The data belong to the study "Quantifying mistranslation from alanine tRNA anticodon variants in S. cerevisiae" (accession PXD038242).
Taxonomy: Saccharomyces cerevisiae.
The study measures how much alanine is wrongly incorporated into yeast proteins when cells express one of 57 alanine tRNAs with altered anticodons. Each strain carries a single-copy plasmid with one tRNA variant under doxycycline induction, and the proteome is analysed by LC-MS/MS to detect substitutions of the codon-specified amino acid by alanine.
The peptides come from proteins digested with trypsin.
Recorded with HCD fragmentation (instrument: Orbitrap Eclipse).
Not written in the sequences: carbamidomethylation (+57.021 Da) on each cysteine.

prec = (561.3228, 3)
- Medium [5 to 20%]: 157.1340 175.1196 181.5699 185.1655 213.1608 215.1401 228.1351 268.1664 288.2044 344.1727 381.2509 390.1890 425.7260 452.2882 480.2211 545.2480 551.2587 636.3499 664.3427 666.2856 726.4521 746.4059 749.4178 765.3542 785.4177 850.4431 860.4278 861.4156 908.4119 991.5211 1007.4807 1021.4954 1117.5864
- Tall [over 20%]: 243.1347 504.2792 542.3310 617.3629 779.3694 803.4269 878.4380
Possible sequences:
  IAPK[+42.0106]ISGK[+42.0106]GELSELR: 90%
Chemical formula: C74H128N20O24
Calculated mass: 1680.9410 Da
Explained intensity: 29%
Bond coverage: 9 of 14
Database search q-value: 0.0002
Source protein: AP-1 complex subunit beta-1 (APL2, P36000)
Position in protein: 18-32
Measured neutral mass: 1680.947 Da
What each peak is: 157.1340 = a2; 175.1196 = y1; 288.2044 = y2; 381.2509 = int. PK[+42.0106]I; 452.2882 = b4; 504.2792 = y4; 617.3629 = y5; 746.4059 = y6; 749.4178 = y13^2+; 785.4177 = y7-18; 803.4269 = y7; 1117.5864 = y10